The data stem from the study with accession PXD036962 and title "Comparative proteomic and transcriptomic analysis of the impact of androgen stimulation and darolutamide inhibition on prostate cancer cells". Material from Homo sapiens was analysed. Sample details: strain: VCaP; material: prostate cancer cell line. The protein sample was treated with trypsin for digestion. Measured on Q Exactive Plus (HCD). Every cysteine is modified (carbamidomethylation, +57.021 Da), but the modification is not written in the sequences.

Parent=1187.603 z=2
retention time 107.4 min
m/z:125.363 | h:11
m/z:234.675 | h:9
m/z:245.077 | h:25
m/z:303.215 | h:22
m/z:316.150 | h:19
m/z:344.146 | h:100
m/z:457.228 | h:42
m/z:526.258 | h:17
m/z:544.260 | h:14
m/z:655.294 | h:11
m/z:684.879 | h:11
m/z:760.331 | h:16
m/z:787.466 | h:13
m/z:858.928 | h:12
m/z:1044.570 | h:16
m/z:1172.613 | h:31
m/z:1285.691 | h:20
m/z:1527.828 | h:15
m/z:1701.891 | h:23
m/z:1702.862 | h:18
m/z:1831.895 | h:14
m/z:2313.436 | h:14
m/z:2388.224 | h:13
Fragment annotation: b2 (245.077), y2 (303.215), a3 (316.150), b3 (344.146), b4 (457.228), b5-H2O (526.258), b5 (544.260), b6-H2O (655.294), b7 (760.331), y6 (787.466), y8 (1044.570), y9 (1172.613), y10 (1285.691), y12 (1527.828), y14 (1701.891)
Peptide call: [+27.9949]-SEVLSESSELLQQELEELRK (90%)
Modified residues: formylation on the N-terminus; Formula: C100H168N26O40; Calculated monoisotopic mass: 2373.1911 Da; Matched intensity: 79%; Neutral mass: 2373.191 Da; Order not fixed by the main ion series: S1-E2, E9-L10, Q13-E14, L15-L18, R19-K20